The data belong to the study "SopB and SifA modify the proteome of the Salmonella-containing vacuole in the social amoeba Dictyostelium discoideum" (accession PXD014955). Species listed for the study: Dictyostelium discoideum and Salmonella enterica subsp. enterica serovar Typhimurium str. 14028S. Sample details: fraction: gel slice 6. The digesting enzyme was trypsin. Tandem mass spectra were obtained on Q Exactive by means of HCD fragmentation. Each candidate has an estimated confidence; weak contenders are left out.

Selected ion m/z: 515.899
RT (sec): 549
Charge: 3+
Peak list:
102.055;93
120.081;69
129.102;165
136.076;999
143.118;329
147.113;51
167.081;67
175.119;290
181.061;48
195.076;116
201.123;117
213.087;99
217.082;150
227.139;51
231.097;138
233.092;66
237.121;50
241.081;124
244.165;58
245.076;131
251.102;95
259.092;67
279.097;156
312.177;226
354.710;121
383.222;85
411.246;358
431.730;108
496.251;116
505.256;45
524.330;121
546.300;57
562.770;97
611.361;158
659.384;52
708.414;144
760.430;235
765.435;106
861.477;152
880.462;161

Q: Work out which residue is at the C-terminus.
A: Arginine (R)

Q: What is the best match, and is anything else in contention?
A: EEYDES(+27.99)GPSIVHR
Reliability: 90%

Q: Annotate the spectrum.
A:
175.12  y1
312.18  y2
411.25  y3
524.33  y4
611.36  y5
708.41  y6
354.71  y6 2+
765.44  y7
383.22  y7 2+
880.46  y8
505.26  y9 2+
562.77  y10 2+
259.09  b2
431.73  y8-H2O 2+
496.25  y9-H2O 2+
241.08  b2-H2O
102.06  a1
231.10  a2
201.12  internal SI
217.08  internal DE-CO
245.08  internal DE
251.10  internal YD-CO
279.10  internal YD
136.08  imm. Y

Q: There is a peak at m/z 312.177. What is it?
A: It is y2 at m/z 312.177: the last 2 residues (HR), charge 1+.

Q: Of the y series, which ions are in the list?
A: y1, y2, y3, y4, y5, y6, y7, y8, y9 and y10.

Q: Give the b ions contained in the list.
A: b2.

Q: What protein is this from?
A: Major actin (act1, P07830, Dictyostelium discoideum), residues 361 to 373; it is shared, with other genes numbering 9.